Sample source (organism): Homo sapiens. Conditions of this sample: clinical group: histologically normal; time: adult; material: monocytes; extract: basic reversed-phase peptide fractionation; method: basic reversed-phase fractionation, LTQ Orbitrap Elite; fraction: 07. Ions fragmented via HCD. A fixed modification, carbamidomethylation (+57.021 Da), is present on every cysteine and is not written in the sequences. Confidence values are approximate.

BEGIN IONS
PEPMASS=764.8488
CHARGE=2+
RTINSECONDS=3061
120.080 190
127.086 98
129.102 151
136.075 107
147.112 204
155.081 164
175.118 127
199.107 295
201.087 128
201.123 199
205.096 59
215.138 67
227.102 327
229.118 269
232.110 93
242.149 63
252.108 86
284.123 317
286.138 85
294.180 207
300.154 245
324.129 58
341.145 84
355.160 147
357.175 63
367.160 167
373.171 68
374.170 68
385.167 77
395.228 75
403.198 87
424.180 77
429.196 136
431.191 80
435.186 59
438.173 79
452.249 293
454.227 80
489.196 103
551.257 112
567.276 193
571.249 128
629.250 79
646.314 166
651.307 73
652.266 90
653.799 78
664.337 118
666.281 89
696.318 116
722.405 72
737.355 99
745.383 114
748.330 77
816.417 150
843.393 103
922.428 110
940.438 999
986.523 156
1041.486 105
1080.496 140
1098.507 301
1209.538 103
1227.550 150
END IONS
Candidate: FGPEGTPFEDGTFK
Certainty: 0.99
Modified residues: none; Chemical formula: C71H97N15O23; Theoretical neutral mass: 1527.6882 Da; Mass error: -3.4 ppm; Intensity explained: 48%; Measured neutral mass: 1527.683 Da
Assigned peaks: imm(F) at 120.080, y_1-H2O at 129.102, y_1 at 147.112, b_2 at 205.096, GPE internal at 284.123, y_2 at 294.180, GPEG internal at 341.145, PFE internal at 374.170, y_3 at 395.228, a_4 at 403.198, b_4 at 431.191, y_4 at 452.249, PFED internal at 489.196, y_5 at 567.276, b_6-H2O at 571.249, y_12-H2O^2 at 653.799, y_6 at 696.318, y_7 at 843.393, y_8-H2O at 922.428, y_8 at 940.438, y_9 at 1041.486, y_10-H2O at 1080.496, y_10 at 1098.507, y_11-H2O at 1209.538, y_11 at 1227.550